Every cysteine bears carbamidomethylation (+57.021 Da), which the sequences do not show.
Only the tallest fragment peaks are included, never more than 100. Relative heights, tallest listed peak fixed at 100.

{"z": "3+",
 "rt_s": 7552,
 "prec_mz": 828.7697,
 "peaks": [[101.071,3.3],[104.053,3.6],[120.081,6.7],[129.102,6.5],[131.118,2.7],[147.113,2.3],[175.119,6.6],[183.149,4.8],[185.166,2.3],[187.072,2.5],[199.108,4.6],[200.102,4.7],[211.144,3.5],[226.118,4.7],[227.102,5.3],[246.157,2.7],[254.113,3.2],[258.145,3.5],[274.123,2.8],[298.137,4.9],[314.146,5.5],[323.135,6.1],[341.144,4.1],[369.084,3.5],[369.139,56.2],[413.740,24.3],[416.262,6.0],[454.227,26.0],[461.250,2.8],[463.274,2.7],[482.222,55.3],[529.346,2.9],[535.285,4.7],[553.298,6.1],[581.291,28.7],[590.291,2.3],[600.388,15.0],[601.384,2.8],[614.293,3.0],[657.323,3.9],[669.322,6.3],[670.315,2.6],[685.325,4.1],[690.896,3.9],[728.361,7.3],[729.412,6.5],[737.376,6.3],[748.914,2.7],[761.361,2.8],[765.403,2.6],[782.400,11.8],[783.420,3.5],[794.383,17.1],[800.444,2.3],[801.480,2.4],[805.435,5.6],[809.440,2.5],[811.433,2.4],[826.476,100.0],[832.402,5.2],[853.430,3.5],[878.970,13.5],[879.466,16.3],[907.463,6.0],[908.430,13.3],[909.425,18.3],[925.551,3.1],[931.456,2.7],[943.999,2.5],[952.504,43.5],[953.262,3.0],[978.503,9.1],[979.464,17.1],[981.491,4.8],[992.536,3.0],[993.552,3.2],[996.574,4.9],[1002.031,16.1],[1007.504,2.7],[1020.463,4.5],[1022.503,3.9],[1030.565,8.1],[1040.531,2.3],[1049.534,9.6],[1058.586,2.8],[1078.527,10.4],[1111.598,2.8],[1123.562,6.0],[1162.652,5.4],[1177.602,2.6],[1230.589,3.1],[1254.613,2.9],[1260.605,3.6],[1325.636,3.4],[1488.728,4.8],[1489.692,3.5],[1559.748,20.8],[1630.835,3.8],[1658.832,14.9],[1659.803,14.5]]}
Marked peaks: 101.071 -> imm(Q); 120.081 -> imm(F); 175.119 -> y1; 187.072 -> AD internal; 199.108 -> PE-CO internal; 226.118 -> a3; 227.102 -> PE internal; 246.157 -> y2; 254.113 -> b3; 298.137 -> PEA internal; 369.139 -> b4; 413.740 -> y8++; 416.262 -> y4; 454.227 -> a5; 463.274 -> y9++; 482.222 -> b5; 529.346 -> y5; 553.298 -> a6; 581.291 -> b6; 600.388 -> y6; 690.896 -> y13++; 728.361 -> b7; 729.412 -> y7; 805.435 -> y15++; 809.440 -> y8-NH3; 826.476 -> y8; 878.970 -> y16++; 879.466 -> y16++ isotope; 925.551 -> y9; 943.999 -> y17-NH3++; 952.504 -> y17++; 996.574 -> y10; 1002.031 -> y18++; 1058.586 -> y19++; 1111.598 -> y11; 1260.605 -> b11; 1488.728 -> b13; 1559.748 -> b14; 1658.832 -> b15
Best match: [-17.0265]-QAADLVFFNDRLDAVPEAIAVAR 0.99
Calculated monoisotopic mass: 2483.2809 Da | Precursor error: +2.6 ppm | Matched intensity: 63% | Measured neutral mass: 2483.287 Da
Further peaks fit a co-eluting peptide: AGDPQSLIAQSEQLAALGFEWQK [z=3] - 147.113 -> y1; 341.144 -> b4; 461.250 -> y3; 590.291 -> y4; 669.322 -> b7; 782.400 -> b8; 794.383 -> y6; 907.463 -> y7; 978.503 -> y8; 1049.534 -> y9; 1325.636 -> b13

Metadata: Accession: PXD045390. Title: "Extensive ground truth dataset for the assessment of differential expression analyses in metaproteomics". Digested with trypsin. MS instrument: Orbitrap Exploris 480 | fragmentation: HCD.